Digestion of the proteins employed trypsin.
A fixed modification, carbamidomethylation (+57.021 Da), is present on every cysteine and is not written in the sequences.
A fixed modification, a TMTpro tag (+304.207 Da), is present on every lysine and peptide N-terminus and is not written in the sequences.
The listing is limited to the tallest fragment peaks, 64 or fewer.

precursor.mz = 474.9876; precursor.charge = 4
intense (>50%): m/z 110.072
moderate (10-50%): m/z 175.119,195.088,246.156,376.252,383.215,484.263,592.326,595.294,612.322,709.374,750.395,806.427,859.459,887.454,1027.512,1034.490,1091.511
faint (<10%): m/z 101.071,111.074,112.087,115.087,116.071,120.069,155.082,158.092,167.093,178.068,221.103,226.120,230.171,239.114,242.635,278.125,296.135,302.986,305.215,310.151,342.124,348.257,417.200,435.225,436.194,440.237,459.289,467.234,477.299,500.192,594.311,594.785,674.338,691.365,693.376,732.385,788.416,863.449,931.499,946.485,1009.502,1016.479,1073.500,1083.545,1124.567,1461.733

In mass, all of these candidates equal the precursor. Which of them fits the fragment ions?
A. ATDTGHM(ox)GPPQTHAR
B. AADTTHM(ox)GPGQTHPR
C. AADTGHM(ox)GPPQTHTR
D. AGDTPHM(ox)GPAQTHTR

It is A, ATDTGHM(ox)GPPQTHAR. In terms of matched b and y ions, the counts are 18 for A, 2 for B, 2 for C and 2 for D.

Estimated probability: 99%
Marked peaks: {"H immonium": 110.072, "b8": 1091.511, "y3": 383.215, "y4": 484.263, "b3": 592.326, "y6": 709.374, "y1": 175.119, "b8-CH4SO": 1027.512, "b5": 750.395, "b6": 887.454, "b1": 376.252, "y2": 246.156, "a6": 859.459, "b7": 1034.490, "y7": 806.427, "y5-NH3": 595.294, "y5": 612.322, "int. GH": 195.088, "int. TH": 239.114, "b2": 477.299, "int. GH-CO": 167.093, "intact tag": 305.215, "y8": 863.449, "b8-H2O": 1073.500, "H immonium 13C": 111.074, "y9-CH4SO": 946.485, "int. TGH-H2O": 278.125, "int. TH-H2O": 221.103, "int. GP": 155.082, "b4": 693.376, "b9-CH4SO": 1124.567, "int. TGH": 296.135, "a1": 348.257, "b5-H2O": 732.385, "b2-H2O": 459.289, "y1-NH3": 158.092, "y4-NH3": 467.234, "b7-H2O": 1016.479, "y5-H2O": 594.311, "y6-H2O": 691.365, "int. PQ": 226.120, "y7-H2O": 788.416, "b6-H2O++": 435.225, "y4++": 242.635, "R-NH3 immonium": 112.087, "b9++": 594.785, "int. GHM(ox)": 342.124, "y10-CH4SO": 1083.545, "Q immonium": 101.071, "int. THA": 310.151}